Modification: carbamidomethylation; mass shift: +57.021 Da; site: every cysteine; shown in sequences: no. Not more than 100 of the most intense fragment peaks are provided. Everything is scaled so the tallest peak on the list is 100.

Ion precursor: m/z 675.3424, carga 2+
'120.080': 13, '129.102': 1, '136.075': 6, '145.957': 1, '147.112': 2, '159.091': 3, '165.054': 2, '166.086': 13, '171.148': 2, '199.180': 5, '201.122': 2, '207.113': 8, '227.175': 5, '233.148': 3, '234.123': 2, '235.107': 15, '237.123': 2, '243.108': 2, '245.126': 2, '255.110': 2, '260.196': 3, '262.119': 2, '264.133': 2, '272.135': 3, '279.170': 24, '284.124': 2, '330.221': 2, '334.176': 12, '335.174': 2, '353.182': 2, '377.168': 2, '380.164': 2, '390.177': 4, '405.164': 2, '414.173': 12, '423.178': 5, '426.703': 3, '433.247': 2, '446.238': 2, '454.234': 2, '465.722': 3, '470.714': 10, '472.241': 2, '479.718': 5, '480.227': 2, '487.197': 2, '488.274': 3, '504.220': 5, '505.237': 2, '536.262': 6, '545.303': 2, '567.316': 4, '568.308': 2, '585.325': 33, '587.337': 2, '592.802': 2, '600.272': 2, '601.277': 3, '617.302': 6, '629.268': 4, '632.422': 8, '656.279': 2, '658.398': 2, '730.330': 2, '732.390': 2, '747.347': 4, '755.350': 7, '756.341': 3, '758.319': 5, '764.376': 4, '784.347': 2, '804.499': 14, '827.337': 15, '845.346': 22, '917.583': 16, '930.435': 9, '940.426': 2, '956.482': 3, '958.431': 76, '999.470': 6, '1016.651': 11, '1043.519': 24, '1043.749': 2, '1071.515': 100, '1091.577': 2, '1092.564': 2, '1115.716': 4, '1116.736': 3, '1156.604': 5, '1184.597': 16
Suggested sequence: DRPMEESLLLF
Assignment confidence: firm, 99%
Mods: none
Elemental formula: C60H96N14O19S
Bonds covered: 7 of 10
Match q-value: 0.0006
Protein match: Glutamine--tRNA ligase (QARS1, P47897)
Taxon: Homo sapiens
Order taken from the database: D1-R2, P3-E5
Explained peaks:
166.086  y1+
279.170  y2+
272.135  b2+
629.268  b5+
758.319  b6+
845.346  b7+
423.178  b7++
958.431  b8+
479.718  b8++
1071.515  b9+
536.262  b9++
1184.597  b10+
592.802  b10++
255.110  b2-NH3+
827.337  b7-H2O+
414.173  b7-H2O++
940.426  b8-H2O+
470.714  b8-H2O++
601.277  a5+
930.435  a8+
1043.519  a9+
1156.604  a10+
199.180  int. LL-CO
201.122  int. SL
227.175  int. LL
120.080  immonium F

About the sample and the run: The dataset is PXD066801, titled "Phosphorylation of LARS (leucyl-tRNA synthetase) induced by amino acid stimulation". The sample is from Homo sapiens. The proteins were cleaved with trypsin. MS used: Orbitrap Eclipse.